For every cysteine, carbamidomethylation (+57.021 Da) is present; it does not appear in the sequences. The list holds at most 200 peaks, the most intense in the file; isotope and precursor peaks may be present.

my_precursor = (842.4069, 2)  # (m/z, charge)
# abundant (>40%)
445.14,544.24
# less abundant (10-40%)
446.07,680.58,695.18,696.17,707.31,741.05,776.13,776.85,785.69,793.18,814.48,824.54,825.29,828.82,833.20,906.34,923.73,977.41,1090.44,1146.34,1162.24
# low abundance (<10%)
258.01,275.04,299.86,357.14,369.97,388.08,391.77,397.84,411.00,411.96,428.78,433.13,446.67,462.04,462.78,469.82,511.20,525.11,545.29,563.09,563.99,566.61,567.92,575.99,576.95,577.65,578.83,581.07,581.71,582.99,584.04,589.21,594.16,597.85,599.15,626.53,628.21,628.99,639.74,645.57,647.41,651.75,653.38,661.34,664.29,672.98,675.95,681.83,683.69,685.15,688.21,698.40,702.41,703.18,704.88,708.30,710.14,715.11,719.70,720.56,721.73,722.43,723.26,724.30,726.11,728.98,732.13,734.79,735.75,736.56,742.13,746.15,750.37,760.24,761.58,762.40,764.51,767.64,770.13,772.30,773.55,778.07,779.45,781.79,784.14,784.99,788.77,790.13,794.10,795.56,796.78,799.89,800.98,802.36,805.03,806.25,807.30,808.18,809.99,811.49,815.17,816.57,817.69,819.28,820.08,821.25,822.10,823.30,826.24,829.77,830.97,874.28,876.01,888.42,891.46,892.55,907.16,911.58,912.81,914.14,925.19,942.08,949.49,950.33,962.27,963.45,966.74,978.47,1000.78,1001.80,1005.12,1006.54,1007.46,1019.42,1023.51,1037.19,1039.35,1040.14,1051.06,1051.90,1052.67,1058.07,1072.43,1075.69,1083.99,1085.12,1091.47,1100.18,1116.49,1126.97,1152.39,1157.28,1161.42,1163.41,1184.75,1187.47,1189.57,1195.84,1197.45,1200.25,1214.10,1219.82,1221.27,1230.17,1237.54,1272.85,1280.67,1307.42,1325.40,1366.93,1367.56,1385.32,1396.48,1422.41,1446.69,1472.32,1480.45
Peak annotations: y2 +QK (275.04) | y14++ (785.69) | y2-NH3 (258.01) | y14-H2O++ (776.85) | y6 or b6 (707.31) | y8 or b8 (906.34) | y9 or b9 (977.41) | parent-H2O++ (833.20)
Ranking:
1) IYDVSEAKAEDTSQK, 0.65
Neutral mass: 1682.799 Da

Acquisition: Proteins were proteolysed with trypsin. Peptides were fragmented with CID. Fragment tolerance: 0.5 m/z.